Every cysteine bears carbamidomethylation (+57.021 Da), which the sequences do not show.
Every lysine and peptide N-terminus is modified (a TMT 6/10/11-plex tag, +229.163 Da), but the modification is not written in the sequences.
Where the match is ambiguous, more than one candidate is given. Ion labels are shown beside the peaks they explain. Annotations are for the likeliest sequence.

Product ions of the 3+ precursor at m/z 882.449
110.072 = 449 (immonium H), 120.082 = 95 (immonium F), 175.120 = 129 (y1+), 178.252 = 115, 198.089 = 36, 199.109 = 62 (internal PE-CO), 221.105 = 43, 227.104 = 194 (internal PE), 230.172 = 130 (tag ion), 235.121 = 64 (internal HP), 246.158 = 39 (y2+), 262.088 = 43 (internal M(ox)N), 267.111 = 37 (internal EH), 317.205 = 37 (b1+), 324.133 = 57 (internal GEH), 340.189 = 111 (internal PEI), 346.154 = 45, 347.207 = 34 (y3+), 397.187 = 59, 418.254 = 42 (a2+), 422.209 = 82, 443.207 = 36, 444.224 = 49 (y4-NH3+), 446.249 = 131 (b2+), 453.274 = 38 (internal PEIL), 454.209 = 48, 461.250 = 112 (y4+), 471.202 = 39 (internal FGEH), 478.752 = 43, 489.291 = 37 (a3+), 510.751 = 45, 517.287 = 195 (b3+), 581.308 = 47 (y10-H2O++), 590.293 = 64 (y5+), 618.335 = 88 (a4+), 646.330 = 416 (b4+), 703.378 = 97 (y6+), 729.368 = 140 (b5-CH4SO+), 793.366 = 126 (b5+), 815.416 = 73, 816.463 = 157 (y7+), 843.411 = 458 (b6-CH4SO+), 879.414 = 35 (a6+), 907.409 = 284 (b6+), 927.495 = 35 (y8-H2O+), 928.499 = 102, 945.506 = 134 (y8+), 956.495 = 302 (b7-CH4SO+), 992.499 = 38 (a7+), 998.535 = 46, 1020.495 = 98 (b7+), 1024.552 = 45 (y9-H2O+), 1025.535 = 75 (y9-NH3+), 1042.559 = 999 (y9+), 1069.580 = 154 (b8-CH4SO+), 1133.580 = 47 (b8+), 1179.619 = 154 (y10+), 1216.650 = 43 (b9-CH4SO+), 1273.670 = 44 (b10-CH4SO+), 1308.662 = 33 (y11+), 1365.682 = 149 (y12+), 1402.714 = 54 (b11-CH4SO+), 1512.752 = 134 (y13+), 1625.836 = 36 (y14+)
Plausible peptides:
1) SEAEM(ox)NLLFGEHPEILENTAR - 99%
Calculated mass: 2644.3006 Da; Intensity explained: 90%; Residues the ladder does not order: none

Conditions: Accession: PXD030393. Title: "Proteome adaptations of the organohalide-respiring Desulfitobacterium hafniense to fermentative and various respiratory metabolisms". Origin (species): Desulfitobacterium hafniense DCB-2. The sample: strain: DCB-2; material: cells; extract: OFF-Gel peptide fraction; fraction: 01. Peptides were produced with trypsin as the protease. Recorded with HCD fragmentation (instrument: Orbitrap Fusion Lumos).